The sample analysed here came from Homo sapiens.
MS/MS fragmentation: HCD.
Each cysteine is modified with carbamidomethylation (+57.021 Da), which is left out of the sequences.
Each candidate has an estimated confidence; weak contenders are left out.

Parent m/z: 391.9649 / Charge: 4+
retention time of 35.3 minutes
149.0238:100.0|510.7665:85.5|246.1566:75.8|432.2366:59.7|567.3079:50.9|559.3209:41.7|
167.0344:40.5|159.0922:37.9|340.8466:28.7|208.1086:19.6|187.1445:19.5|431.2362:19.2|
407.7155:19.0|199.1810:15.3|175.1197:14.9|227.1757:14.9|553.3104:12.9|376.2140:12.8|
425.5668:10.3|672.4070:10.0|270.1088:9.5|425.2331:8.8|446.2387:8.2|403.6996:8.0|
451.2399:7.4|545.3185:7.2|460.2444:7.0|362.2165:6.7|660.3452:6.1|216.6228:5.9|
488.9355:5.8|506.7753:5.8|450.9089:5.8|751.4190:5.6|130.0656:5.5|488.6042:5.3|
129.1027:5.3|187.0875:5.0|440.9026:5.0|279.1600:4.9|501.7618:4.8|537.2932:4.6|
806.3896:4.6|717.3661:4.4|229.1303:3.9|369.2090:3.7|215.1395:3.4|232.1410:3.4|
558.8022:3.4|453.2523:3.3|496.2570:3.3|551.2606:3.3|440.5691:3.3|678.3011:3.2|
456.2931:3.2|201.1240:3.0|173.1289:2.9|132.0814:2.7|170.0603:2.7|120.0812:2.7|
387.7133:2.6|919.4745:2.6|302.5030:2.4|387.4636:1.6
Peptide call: TLKDRHPGDLWAR - secure
PTMs: none
Monoisotopic mass: 1563.8270 Da
Explained intensity: 59%
Protein match: PiggyBac transposable element-derived protein 1 (PGBD1, Q96JS3)
Location: 313-325
Residues whose order the peaks leave open: K3-H6
Peak assignments: 159.09: immonium W, 175.12: y1, 187.14: a2, 208.11: y3-NH3++, 215.14: b2, 216.62: y3++, 229.13: y2-NH3, 246.16: y2, 270.11: int. PGD, 302.50: b8+++, 340.85: b9+++, 376.21: b6++, 387.46: parent-H2O++++, 387.71: parent-NH3++++, 407.72: y7++, 432.24: y3, 440.57: b11+++, 440.90: b11+++ 13C, 450.91: y11+++, 451.24: y11+++ 13C, 453.25: b8++, 488.60: y12+++, 488.94: y12+++ 13C, 501.76: b9-H2O++, 510.77: b9++, 537.29: int. KDRH, 545.32: y4, 558.80: b10-NH3++, 567.31: b10++, 660.35: y5, 717.37: y6, 751.42: b6